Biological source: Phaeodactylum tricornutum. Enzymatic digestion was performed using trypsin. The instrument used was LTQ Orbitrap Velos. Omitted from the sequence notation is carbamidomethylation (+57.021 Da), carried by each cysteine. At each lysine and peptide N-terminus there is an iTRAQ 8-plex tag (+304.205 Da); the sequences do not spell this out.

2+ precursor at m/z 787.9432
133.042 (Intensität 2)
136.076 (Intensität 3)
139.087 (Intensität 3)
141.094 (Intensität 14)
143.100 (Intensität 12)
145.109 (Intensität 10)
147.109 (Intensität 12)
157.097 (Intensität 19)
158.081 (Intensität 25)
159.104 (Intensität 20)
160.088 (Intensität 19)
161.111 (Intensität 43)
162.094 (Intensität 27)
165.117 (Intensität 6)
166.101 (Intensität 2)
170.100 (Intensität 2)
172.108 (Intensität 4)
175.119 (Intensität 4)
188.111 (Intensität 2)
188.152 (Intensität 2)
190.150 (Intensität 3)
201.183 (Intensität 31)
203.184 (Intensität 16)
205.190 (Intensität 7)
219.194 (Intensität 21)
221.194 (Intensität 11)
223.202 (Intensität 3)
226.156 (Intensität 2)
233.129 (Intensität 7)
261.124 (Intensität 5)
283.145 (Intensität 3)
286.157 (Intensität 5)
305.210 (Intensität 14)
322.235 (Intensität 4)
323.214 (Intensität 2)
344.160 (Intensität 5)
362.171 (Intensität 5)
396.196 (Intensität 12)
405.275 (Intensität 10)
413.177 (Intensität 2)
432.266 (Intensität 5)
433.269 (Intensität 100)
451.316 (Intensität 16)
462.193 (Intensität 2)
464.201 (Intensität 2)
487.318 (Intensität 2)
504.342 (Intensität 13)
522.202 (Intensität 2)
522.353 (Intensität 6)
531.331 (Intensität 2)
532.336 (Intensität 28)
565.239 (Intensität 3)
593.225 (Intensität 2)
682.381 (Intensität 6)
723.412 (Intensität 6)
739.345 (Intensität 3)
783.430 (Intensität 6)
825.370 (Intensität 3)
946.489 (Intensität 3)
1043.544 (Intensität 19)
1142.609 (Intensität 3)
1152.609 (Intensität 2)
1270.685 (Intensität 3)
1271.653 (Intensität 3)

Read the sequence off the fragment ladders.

The precursor's neutral mass is 1573.872 Da, given m/z 787.9432 and charge 2+.

Beginning at water plus a proton (19.018), read the y ions from the C-terminus:
y1 451.316: +432.298 = K(+304.21)
y2 522.353: +71.037 = A
y3 682.381: +160.028 = C(+57.02)
y4 783.430: +101.049 = T
y5 946.489: +163.059 = Y
y6 1043.544: +97.055 = P
y7 1142.609: +99.065 = V
Remaining mass between the last y ion and MH+: 432.27 = Q with the terminal +304.21

b ions in order from the N-terminus, measured from a proton (1.007):
b1 433.269: +432.262 = Q with the terminal +304.21
b2 532.336: +99.067 = V

The matched peptide reads QVPYTCAK and has a calculated mass of 1573.875 Da.

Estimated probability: 99%
Annotated peaks: [(133.04, "imm. C(cam)"), (136.08, "imm. Y"), (305.21, "whole tag"), (344.16, "int PYT-H2O"), (362.17, "int PYT"), (405.28, "a1"), (433.27, "b1"), (451.32, "y1"), (504.34, "a2"), (522.20, "int PYTC"), (522.35, "y2"), (532.34, "b2"), (682.38, "y3"), (783.43, "y4"), (946.49, "y5"), (1043.54, "y6"), (1142.61, "y7")]